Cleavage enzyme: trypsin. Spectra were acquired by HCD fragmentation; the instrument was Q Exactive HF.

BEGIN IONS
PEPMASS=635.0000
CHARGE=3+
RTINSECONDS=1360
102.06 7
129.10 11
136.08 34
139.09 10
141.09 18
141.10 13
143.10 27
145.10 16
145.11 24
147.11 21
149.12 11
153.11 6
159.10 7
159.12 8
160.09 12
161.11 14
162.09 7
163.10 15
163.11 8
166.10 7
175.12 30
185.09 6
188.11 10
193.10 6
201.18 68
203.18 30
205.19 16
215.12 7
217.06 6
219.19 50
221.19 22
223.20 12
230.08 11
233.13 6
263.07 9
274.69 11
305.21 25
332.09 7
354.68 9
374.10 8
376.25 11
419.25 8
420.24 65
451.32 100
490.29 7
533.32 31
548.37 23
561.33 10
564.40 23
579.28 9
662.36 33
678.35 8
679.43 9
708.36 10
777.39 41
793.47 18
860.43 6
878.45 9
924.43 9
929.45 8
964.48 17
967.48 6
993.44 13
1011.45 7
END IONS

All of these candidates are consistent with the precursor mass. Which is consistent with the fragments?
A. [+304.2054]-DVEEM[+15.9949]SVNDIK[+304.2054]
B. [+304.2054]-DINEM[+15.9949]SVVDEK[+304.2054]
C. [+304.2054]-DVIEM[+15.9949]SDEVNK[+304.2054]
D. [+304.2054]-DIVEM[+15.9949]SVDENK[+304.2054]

Best fit: A

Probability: 0.99
Annotation:
ion	m/z
y1	451.32
y2	564.40
y3	679.43
y4	793.47
y6++	490.29
b1	420.24
b4	777.39
b5	924.43
b6	1011.45
b5-CH4SO	860.43
b6-H2O	993.44
Imm-E	102.06
whole tag	305.21